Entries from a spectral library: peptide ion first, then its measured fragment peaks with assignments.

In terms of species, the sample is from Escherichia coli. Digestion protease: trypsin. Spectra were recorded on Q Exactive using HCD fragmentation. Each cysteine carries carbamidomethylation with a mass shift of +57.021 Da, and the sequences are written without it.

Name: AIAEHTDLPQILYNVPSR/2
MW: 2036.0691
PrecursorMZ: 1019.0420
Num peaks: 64
156.0755 3
157.1337 12 a2
175.1184 7 y1
185.1283 13 b2
201.0855 3 AE internal
221.1036 6 HT-H2O internal
226.1191 4 PQ internal
230.5760 4
239.1134 7 HT internal
249.0981 6 EH-H2O internal
256.1653 10 b3
262.1510 3 y2
267.1091 12 EH internal
277.1640 4
320.1364 3 AEH-H2O internal
338.1454 10 AEH internal
339.2033 4 LPQ internal
342.1773 10 y3-NH3
354.1392 12 HTD internal
359.2036 27 y3
385.2087 4 b4
439.1879 3
452.2863 4 LPQI internal
458.2728 8 y4
465.1736 6
467.2248 6 HTDL internal
494.2712 17 a5
522.2665 18 b5
536.2112 3
550.2588 3
554.2191 10
572.3135 11 y5
623.3173 7 b6
667.2985 6
720.3331 10 b7-H2O
735.3765 18 y6
738.3408 33 b7
805.4157 4
817.9384 9 y14-H2O^2
823.4330 7 a8
826.9438 10 y14^2
828.4599 3
830.9299 3 b15-H2O^2
833.4180 6 b8-H2O
848.4547 17 y7
849.4684 7
851.4182 17 b8
900.4619 3
961.5491 6 y8
1010.0289 9 p-H2O^2
1076.5392 3 b10
1089.6063 5 y9
1169.6121 4
1186.3910 6
1186.6580 100 y10
1189.6162 5 b11
1299.7340 34 y11
1301.7366 5
1414.7646 31 y12
1498.7902 4 y13-NH3
1515.8145 43 y13
1652.8826 12 y14
1781.8899 3
1852.9546 4 y16
ID confidence: almost certain, 99%